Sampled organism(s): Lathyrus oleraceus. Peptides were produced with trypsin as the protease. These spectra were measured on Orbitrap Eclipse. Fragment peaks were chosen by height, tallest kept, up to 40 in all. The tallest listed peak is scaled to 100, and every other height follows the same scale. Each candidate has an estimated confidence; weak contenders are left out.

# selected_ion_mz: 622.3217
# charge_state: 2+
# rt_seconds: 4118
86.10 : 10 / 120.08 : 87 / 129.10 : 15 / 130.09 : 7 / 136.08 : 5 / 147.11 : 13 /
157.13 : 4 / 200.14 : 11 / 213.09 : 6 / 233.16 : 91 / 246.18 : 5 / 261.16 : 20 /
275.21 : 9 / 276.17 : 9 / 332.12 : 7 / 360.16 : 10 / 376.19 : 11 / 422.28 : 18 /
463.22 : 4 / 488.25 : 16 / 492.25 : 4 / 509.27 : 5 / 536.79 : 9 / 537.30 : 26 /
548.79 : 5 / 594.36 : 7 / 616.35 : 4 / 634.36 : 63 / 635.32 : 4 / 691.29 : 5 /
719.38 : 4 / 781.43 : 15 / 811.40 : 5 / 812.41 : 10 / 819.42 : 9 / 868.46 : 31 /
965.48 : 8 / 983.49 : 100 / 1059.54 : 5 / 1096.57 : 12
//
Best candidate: FLDSFPDFKK (0.99)
Modified residues: none
Calculated mass: 1242.6285 Da
Explained intensity: 83%
Bonds covered: 8 of 9
Source protein: Uncharacterized protein (KIW84_054176, A0A9D5AHZ8)
Annotation:
- 147.11: y1+
- 275.21: y2+
- 422.28: y3+
- 634.36: y5+
- 781.43: y6+
- 868.46: y7+
- 983.49: y8+
- 492.25: y8++
- 1096.57: y9+
- 548.79: y9++
- 261.16: b2+
- 376.19: b3+
- 463.22: b4+
- 129.10: y1-H2O+
- 130.09: y1-NH3+
- 616.35: y5-H2O+
- 965.48: y8-H2O+
- 233.16: a2+
- 213.09: int(PD)
- 276.17: int(FK)
- 360.16: int(FPD)
- 488.25: int(PDFK)
- 86.10: L/I immonium
- 120.08: F immonium